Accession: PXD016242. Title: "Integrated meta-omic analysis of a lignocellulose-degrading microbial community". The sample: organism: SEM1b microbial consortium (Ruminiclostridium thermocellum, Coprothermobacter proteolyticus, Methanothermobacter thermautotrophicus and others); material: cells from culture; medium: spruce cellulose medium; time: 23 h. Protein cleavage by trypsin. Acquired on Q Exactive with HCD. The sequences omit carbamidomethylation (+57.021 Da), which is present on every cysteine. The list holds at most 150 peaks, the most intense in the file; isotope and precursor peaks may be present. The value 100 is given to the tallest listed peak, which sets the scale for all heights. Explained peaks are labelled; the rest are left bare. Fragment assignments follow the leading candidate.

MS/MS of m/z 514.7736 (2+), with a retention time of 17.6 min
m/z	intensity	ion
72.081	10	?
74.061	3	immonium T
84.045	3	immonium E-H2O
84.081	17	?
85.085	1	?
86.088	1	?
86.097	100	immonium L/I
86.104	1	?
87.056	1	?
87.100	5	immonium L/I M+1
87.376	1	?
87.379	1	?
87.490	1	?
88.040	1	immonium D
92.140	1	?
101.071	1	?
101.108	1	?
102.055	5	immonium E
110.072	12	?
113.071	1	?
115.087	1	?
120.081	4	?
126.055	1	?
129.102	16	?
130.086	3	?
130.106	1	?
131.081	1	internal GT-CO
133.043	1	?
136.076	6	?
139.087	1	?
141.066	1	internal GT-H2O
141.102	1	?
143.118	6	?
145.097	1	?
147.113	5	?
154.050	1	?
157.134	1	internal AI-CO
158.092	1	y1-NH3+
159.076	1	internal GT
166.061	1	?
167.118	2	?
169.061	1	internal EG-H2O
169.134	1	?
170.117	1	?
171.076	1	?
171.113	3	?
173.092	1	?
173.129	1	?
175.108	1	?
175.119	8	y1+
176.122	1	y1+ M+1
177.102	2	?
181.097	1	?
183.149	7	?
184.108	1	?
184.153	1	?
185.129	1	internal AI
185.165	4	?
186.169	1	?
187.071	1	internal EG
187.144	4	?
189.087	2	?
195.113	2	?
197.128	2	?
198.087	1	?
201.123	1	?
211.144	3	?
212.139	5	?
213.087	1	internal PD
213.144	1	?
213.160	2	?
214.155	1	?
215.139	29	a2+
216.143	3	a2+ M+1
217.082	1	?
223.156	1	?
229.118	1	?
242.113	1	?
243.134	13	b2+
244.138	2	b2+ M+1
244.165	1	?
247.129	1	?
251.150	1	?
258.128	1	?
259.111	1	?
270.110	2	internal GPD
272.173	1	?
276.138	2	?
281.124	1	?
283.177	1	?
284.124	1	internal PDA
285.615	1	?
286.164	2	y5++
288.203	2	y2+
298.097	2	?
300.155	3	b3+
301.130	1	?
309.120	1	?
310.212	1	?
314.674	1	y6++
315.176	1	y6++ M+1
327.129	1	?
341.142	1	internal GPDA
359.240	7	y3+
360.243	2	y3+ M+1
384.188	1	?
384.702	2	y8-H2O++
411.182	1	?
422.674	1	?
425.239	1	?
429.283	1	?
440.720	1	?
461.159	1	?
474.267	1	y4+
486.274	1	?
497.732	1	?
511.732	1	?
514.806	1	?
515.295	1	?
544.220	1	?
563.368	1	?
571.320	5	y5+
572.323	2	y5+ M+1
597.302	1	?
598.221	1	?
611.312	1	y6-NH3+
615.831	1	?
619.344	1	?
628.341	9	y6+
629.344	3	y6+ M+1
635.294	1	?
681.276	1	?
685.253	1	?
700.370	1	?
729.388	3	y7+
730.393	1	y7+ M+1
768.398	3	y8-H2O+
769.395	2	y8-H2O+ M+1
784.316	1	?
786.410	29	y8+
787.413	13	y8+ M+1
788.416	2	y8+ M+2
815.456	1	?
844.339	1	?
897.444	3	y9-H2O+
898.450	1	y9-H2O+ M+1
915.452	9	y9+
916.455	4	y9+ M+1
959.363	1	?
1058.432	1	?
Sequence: IEGTGPDAIR
ID confidence: confident
Not ruled out: none
Monoisotopic mass: 1027.5298 Da | Backbone bonds with an ion: 9 of 9 | Protein match: Acetamidase/formamidase (COPRO5265_0613, B5Y871) | Order not fixed by the main ion series: none